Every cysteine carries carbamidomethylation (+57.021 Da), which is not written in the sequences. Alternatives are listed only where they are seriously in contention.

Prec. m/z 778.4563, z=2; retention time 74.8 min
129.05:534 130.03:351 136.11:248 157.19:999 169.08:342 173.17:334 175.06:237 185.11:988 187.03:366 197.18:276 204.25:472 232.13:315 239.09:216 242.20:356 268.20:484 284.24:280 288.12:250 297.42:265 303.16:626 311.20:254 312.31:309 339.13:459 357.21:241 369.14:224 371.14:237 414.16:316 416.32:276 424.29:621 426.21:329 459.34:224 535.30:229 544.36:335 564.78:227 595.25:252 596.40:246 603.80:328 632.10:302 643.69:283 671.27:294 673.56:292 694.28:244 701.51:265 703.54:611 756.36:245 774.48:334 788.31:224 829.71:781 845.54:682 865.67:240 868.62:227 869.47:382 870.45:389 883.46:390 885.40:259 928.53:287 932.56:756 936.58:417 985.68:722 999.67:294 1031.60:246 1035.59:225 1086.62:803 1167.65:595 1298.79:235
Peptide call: AIATLTGVGVEGAIVGK (prob. 98%)
PTMs: none
Monoisotopic mass: 1554.8981 Da
Share of listed intensity explained: 34%
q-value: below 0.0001
Organism: Mycolicibacterium smegmatis
Peak annotations: 204.25 y2, 303.16 y3, 416.32 y4, 544.36 y6, 673.56 y7, 829.71 y9, 928.53 y10, 985.68 y11, 1086.62 y12, 185.11 b2, 357.21 b4, 883.46 b10, 129.05 y1-18, 339.13 b4-18, 157.19 a2

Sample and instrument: Sampled organism(s): Mycolicibacterium smegmatis. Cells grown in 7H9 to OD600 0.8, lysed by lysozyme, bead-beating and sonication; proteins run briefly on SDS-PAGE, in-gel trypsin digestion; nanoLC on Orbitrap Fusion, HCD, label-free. Conditions of this sample: material: whole cells; medium: Middlebrook 7H9; time: mid-exponential phase (OD600 0.8); genotype: nagA deletion mutant. Peptides were produced with trypsin as the protease. The instrument used was Orbitrap Fusion. MS2 resolution: low (0.5 m/z tolerance).